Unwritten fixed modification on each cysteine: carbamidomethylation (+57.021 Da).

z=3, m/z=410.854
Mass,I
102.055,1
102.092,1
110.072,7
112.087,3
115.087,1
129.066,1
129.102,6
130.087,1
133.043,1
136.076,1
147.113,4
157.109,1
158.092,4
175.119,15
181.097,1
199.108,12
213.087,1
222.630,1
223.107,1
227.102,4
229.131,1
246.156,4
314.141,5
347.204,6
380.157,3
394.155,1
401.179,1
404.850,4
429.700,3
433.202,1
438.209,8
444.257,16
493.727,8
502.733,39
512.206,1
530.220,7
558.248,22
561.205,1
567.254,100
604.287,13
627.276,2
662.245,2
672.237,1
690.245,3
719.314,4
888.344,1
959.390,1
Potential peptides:
* PEERDCPTAR: probable, 90%
Mods: only the fixed ones | Chemical formula: C48H79N17O19S | Calculated monoisotopic mass: 1229.5459 Da | Explained intensity: 87% | Cleavages seen: 9 of 9 | Precursor neutral mass: 1229.540 Da | Order not shown by the fragments: none
Fragment assignments:
102.055,Imm-E
112.087,Imm-R-NH3
133.043,Imm-C(cam)
157.109,y1-H2O
158.092,y1-NH3
175.119,y1
199.108,a2
222.630,y4²⁺
227.102,b2
229.131,y2-NH3
246.156,y2
314.141,b5²⁺
347.204,y3
394.155,b6²⁺
401.179,ERD internal
404.850,precursor-H2O³⁺
429.700,y7-NH3²⁺
438.209,y7²⁺
444.257,y4
493.727,y8-H2O²⁺
502.733,y8²⁺
530.220,EERD internal
558.248,y9-H2O²⁺
561.205,ERDC internal
567.254,y9²⁺
604.287,y5
627.276,b5
719.314,y6

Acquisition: The sample derives from Homo sapiens. The method of fragmentation was HCD.